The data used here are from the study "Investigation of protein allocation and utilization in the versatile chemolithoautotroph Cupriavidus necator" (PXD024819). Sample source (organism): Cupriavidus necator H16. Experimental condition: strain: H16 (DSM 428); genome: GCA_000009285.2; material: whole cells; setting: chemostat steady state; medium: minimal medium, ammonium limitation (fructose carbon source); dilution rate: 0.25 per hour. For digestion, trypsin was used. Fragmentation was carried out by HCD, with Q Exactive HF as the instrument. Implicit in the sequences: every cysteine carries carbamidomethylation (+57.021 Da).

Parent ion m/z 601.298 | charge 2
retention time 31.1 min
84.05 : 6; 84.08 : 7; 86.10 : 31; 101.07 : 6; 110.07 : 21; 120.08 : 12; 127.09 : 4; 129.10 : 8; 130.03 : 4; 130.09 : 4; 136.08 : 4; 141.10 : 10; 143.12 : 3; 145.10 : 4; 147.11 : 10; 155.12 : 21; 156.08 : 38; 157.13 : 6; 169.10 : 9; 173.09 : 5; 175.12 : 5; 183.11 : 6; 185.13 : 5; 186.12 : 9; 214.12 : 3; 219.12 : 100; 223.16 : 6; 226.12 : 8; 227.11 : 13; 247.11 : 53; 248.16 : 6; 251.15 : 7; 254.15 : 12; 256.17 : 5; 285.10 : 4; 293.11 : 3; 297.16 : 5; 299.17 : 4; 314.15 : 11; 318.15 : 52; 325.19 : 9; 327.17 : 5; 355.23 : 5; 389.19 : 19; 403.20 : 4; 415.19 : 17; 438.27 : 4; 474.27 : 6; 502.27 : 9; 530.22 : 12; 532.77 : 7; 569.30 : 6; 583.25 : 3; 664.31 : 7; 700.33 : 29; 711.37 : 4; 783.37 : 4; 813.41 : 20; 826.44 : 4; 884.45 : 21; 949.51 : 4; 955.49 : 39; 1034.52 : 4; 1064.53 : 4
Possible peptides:
  M[Oxidation]VAALVADTSAH (confidence 99%)
PTMs: oxidation on M1; Monoisotopic mass: 1200.5809 Da; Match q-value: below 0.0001; Protein match: UDP-N-acetylmuramoyl-tripeptide--D-alanyl-D-alanine ligase (murF, Q0K6M0); Location: 455-466; Measured neutral mass: 1200.581 Da; Residues whose order the peaks leave open: M1-V2, V6-A7
Identified fragments:
* 219.12 = a(2)+
* 247.11 = b(2)+
* 318.15 = b(3)+
* 955.49 = y(10)+
* 156.08 = y(1)+
* 86.10 = L/I immonium
* 700.33 = y(7)+
* 884.45 = y(9)+
* 110.07 = H immonium
* 813.41 = y(8)+
* 389.19 = b(4)+
* 415.19 = y(4)+
* 227.11 = y(2)+
* 254.15 = b(3)-CH4SO+
* 530.22 = y(5)+
* 314.15 = y(3)+
* 502.27 = b(5)+
* 325.19 = b(4)-CH4SO+
* 157.13 = int. AL-CO
* 569.30 = precursor-CH4SO++
* 183.11 = b(2)-CH4SO+
* 474.27 = a(5)+
* 355.23 = int. VAAL
* 256.17 = int. AAL
* 185.13 = int. AL
* 438.27 = b(5)-CH4SO+
* 583.25 = y(6)-H2O+